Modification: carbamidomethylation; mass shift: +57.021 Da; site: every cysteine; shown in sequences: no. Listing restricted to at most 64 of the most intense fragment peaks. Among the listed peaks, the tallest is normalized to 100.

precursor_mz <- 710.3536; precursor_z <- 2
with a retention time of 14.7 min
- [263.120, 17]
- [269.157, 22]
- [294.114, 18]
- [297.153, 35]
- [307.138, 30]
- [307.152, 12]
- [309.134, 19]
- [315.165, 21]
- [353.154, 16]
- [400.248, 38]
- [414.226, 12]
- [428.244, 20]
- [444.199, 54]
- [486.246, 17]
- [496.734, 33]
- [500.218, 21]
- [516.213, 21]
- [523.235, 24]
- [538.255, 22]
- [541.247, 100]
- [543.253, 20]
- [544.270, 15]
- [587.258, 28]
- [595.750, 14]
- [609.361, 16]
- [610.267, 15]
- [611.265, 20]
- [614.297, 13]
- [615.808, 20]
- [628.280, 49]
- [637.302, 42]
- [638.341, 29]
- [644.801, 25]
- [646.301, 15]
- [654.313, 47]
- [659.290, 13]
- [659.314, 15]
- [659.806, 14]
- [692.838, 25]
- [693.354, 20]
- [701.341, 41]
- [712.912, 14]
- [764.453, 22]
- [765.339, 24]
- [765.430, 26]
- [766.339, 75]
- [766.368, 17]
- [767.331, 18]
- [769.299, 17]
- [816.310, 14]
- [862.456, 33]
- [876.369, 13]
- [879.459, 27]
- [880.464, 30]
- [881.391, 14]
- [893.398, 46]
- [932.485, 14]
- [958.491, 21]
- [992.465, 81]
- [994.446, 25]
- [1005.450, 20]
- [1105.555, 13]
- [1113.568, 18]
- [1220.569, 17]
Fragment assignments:
307.138	y(2) +CK
444.199	y(3) +H
541.247	y(4) +P
628.280	y(5) +S
765.339	y(6) +H
893.398	y(7) +Q
992.465	y(8) +V
496.734	y(8)^2
1105.555	y(9) +I
315.165	b(3) +ISN
428.244	b(4) +I
879.459	b(8)
1113.568	b(10) +PH
637.302	b(11)^2 +C
523.235	y(4)-H2O
610.267	y(5)-H2O
611.265	y(5)-NH3
876.369	y(7)-NH3
544.270	y(9)-H2O^2
644.801	y(11)-H2O^2
297.153	b(3)-H2O
638.341	b(6)-NH3
958.491	b(9)-H2O
400.248	a(4)
701.341	p-H2O^2
353.154	int QHS
880.464	b(8) isotope
Proposed sequence: ISNIVQHSPHCK [near certain, 99%]
PTMs: only the fixed ones | Calculated mass: 1418.7089 Da | Mass error: -11.4 ppm | Precursor neutral mass: 1418.693 Da | Termini: one end was not made by the enzyme | Residues whose order the peaks leave open: I1-N3

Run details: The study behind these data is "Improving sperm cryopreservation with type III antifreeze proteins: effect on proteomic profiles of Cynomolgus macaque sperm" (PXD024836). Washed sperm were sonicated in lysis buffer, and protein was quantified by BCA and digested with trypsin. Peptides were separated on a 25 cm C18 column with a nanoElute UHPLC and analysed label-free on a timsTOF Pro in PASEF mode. Sample conditions: organism: Macaca fascicularis; material: sperm. Protein digestion was performed with trypsin. Measurements were performed with timsTOF Pro as the instrument.